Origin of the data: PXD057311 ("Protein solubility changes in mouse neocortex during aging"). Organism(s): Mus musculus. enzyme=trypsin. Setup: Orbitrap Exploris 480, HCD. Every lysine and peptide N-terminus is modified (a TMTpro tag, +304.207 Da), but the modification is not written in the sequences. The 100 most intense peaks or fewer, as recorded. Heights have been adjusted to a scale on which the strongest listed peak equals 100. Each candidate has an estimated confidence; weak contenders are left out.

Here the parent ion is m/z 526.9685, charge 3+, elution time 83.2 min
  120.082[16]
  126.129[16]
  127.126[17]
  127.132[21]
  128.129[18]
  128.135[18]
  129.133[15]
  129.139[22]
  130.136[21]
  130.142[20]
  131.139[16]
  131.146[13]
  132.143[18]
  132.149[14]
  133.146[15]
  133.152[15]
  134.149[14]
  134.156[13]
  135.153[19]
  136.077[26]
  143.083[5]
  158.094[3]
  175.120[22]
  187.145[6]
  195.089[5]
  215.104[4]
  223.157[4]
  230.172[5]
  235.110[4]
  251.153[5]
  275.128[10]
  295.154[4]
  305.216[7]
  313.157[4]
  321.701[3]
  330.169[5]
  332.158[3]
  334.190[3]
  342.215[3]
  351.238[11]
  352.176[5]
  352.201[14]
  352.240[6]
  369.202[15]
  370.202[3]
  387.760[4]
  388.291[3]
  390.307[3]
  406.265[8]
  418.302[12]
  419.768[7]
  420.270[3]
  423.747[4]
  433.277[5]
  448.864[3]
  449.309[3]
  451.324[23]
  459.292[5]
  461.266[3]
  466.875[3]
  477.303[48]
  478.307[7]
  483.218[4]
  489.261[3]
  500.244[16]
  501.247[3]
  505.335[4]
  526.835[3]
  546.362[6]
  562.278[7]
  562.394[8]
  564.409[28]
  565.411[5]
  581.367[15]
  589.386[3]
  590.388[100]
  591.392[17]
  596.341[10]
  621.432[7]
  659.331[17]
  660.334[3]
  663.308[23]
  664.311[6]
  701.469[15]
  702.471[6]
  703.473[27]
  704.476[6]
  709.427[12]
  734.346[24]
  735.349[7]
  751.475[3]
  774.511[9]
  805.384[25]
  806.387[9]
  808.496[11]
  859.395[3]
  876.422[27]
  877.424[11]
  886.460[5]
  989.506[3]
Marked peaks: 175.120 [y1 +R]; 369.202 [y3 +GH]; 500.244 [y4 +M]; 663.308 [y5 +Y]; 332.158 [y5^2+]; 734.346 [y6 +A]; 805.384 [y7 +A]; 876.422 [y8 +A]; 989.506 [y9 +I]; 406.265 [b1 +T]; 477.303 [b2 +A]; 590.388 [b3 +L]; 703.473 [b4 +I]; 774.511 [b5 +A]; 158.094 [y1-NH3]; 295.154 [y2-NH3]; 352.176 [y3-NH3]; 483.218 [y4-NH3]; 859.395 [y8-NH3]; 459.292 [b2-H2O]; 449.309 [a2]; 562.394 [a3]; 143.083 [internal AA]; 195.089 [internal GH]; 235.110 [internal AY]; 136.077 [imm. Y]; 305.216 [cleaved tag]; 126.129 [tag reporter]; 127.126 [tag reporter]; 127.132 [tag reporter]; 128.129 [tag reporter]; 128.135 [tag reporter]; 129.133 [tag reporter]; 129.139 [tag reporter]; 130.136 [tag reporter]; 130.142 [tag reporter]; 131.139 [tag reporter]; 131.146 [tag reporter]; 132.143 [tag reporter]; 132.149 [tag reporter]; 133.146 [tag reporter]; 133.152 [tag reporter]; 134.149 [tag reporter]; 134.156 [tag reporter]; 135.153 [tag reporter]; 478.307 [b2 iso1]; 501.247 [y4 iso1]; 591.392 [b3 iso1]; 664.311 [y5 iso1]; 704.476 [b4 iso1]; 735.349 [y6 iso1]; 806.387 [y7 iso1]; 877.424 [y8 iso1]
Proposed sequence: TALIAAAYMGHR, 0.99
PTMs: only the fixed ones
Molecular formula: C64[13C]7H116N18[15N]2O18S
Monoisotopic mass: 1577.8673 Da
Precursor mass error: +10.4 ppm
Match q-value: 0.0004
Protein: Ankyrin repeat domain 50 (Ankrd50, F7BE84)
Location: 642-653
Neutral mass: 1577.884 Da
Residues the ladder does not order: G10-H11